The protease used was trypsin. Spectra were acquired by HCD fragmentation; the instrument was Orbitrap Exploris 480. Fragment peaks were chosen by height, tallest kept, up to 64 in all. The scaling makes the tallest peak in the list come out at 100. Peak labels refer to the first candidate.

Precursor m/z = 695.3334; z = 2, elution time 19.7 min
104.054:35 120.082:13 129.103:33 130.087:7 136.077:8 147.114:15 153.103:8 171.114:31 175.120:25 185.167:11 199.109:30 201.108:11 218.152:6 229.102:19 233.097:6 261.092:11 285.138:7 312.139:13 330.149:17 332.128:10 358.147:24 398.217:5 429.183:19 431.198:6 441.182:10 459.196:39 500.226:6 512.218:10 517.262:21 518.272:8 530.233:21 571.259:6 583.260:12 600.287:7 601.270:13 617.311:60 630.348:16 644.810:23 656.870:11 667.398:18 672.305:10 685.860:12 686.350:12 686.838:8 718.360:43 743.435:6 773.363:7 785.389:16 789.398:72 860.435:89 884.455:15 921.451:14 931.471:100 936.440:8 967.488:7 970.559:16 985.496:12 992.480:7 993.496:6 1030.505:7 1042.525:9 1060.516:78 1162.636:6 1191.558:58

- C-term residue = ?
  That is arginine (R).

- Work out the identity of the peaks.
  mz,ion
175.120,y1
617.311,y5
718.360,y6
789.398,y7
860.435,y8
931.471,y9
1060.516,y10
1191.558,y11
644.810,y12^2
199.109,b2
330.149,b3
459.196,b4
530.233,b5
601.270,b6
672.305,b7
773.363,b8
600.287,y5-NH3
312.139,b3-H2O
441.182,b4-H2O
512.218,b5-H2O
583.260,b6-H2O
171.114,a2
431.198,a4
201.108,internal PM-CO
229.102,internal PM
233.097,internal ME-CO
261.092,internal ME
332.128,internal MEA
358.147,internal PME
429.183,internal PMEA
571.259,internal PMEAAA
104.054,immonium M

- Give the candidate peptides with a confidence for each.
  TPMEAAATPVMDR
Estimated probability: 99%
Other possibilities: n/a
Further peaks fit a co-eluting peptide: RLEQEEVTKGGIIIPDSAK, 3+, precursor 695.06. Ions: y1 147.114, y2 218.152, y5 517.262, y6 630.348, y7 743.435, b6 785.389, b7 884.455, y10 970.559, b8 985.496